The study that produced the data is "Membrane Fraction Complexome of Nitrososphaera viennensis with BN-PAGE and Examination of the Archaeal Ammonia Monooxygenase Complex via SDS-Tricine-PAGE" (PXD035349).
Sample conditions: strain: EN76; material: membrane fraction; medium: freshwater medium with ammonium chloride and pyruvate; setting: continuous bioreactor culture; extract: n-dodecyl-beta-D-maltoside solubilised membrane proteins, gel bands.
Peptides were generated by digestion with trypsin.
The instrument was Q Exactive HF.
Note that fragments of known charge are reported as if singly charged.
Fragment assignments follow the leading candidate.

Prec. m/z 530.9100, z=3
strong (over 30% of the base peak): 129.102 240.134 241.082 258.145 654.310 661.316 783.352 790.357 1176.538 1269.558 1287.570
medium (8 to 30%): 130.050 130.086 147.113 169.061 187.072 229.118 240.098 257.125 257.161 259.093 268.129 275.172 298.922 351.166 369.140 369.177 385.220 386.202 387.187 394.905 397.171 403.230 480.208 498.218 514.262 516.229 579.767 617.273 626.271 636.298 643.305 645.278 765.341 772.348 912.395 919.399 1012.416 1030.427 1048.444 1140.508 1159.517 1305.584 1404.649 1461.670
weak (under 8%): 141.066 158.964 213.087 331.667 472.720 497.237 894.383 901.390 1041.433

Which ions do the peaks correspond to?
[(147.113, "y1"), (275.172, "y2"), (403.230, "y3"), (661.316, "y5"), (790.357, "y6"), (919.399, "y7"), (1048.444, "y8"), (1176.538, "y9"), (1305.584, "y10"), (1404.649, "y11"), (1461.670, "y12"), (187.072, "b2"), (129.102, "y1-H2O"), (130.086, "y1-NH3"), (257.161, "y2-H2O"), (385.220, "y3-H2O"), (386.202, "y3-NH3"), (514.262, "y4-H2O"), (643.305, "y5-H2O"), (772.348, "y6-H2O"), (901.390, "y7-H2O"), (1030.427, "y8-H2O"), (1159.517, "y9-NH3"), (579.767, "y9-H2O 2+"), (1287.570, "y10-H2O"), (169.061, "b2-H2O"), (268.129, "b3-H2O"), (397.171, "b4-H2O"), (654.310, "b6-H2O"), (783.352, "b7-H2O"), (912.395, "b8-H2O"), (1041.433, "b9-H2O"), (258.145, "a3"), (229.118, "int(VE)"), (241.082, "int(EE-H2O)"), (257.125, "int(QQ)"), (259.093, "int(EE)"), (369.177, "int(EKE-H2O)"), (387.187, "int(EKE)"), (516.229, "int(EKEE)")]

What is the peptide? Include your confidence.
EGVEKEEEEEQQK, probability 0.99

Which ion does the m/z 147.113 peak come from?
Ion: y1. m/z: 147.113. Corresponds to the last residue (K), charge 1+.

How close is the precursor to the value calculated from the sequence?
Taking 530.9092 as the calculated m/z, the error equals +1.6 ppm.